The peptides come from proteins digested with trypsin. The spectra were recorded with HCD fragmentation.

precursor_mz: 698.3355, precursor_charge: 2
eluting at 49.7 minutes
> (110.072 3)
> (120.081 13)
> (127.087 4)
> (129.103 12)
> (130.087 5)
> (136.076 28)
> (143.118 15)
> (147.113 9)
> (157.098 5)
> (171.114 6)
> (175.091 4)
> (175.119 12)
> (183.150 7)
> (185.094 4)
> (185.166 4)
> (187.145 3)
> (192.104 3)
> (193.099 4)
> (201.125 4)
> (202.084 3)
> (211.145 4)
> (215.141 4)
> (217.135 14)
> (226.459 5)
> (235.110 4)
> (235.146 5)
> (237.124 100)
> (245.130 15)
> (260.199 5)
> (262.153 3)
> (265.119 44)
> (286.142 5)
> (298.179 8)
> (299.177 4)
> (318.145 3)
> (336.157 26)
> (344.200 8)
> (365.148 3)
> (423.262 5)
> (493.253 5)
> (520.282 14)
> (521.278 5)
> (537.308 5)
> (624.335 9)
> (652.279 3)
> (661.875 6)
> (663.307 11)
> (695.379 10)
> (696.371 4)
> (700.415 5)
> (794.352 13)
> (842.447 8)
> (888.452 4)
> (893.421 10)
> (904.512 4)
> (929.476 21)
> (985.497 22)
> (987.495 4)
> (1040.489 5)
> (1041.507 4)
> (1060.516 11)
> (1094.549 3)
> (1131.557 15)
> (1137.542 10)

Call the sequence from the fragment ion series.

Neutral precursor mass: 1394.656 Da, from m/z 698.3355 at charge 2+.

The y-ion series, read from the C-terminus, with a start of 19.018 (water plus a proton):
y1 147.113: +128.095 = K
y2 260.199: +113.086 = L/I
y3 423.262: +163.063 = Y
y4 537.308: +114.046 = N
y5 624.335: +87.027 = S
y6 695.379: +71.044 = A
y7 842.447: +147.068 = F
y8 929.476: +87.029 = S
y9 1060.516: +131.040 = M
y10 1131.557: +71.041 = A
From the last y ion to the intact peptide (MH+): 264.11 = perhaps T + Y (order unknown)

b ladder (N-terminus first), start = proton (1.007):
b2 265.119: +264.112 = perhaps T + Y (order unknown)
b3 336.157: +71.038 = A

So far the sequence reads (264.112 Da)AMSFASNYLK, with masses in place of the unread parts. Leu and Ile weigh the same, so both are written L.

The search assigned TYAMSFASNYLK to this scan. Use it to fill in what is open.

Gap 264.112 -> TY (264.111)
Its calculated mass is 1394.654 Da, and the precursor gives 1394.656.

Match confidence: 99%
Ions assigned:
* 120.08 = imm. F
* 129.10 = y1-H2O
* 130.09 = y1-NH3
* 136.08 = imm. Y
* 147.11 = y1
* 202.08 = internal SN
* 235.11 = internal YA
* 237.12 = a2
* 260.20 = y2
* 265.12 = b2
* 318.15 = b3-H2O
* 336.16 = b3
* 365.15 = internal SNY
* 423.26 = y3
* 520.28 = y4-NH3
* 537.31 = y4
* 624.34 = y5
* 695.38 = y6
* 842.45 = y7
* 929.48 = y8
* 1060.52 = y9
* 1131.56 = y10
Likely interfering peptide: VGVPFVMGTTGGDR [z=2] - b2 157.10, y1 175.12, y7 663.31, y8 794.35, y9 893.42, y10 1040.49, y11 1137.54